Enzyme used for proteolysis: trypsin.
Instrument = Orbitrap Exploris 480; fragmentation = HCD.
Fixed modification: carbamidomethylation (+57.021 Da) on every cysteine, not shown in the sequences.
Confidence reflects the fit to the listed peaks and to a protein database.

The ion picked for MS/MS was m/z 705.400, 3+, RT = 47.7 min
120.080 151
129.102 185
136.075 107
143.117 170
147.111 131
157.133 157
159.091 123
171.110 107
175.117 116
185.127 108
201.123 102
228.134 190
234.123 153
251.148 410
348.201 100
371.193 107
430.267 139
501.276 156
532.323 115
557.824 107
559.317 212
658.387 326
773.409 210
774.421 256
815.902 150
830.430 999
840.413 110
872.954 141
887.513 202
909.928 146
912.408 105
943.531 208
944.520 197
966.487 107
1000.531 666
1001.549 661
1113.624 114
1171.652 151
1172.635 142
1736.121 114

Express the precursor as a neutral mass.
That works out to 2113.178 Da: (m/z − 1.00728) × 3.

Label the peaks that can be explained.
175.117 [y1] | 430.267 [y4] | 559.317 [y5] | 658.387 [y6] | 773.409 [y7] | 830.430 [y8] | 943.531 [y9] | 1000.531 [y10] | 1113.624 [y11] | 251.148 [b2] | 348.201 [b3] | 532.323 [b5] | 774.421 [b8] | 887.513 [b9] | 1001.549 [b10] | 501.276 [b10 2+] | 557.824 [b11 2+] | 1171.652 [b12] | 143.117 [int GL-CO] | 157.133 [int LA-CO] | 171.110 [int GL] | 185.127 [int LA] | 228.134 [int LN]

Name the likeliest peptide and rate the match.
LHPLAGQGLNLGLGDVEALAR, probable, 90%

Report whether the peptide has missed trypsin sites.
None were missed.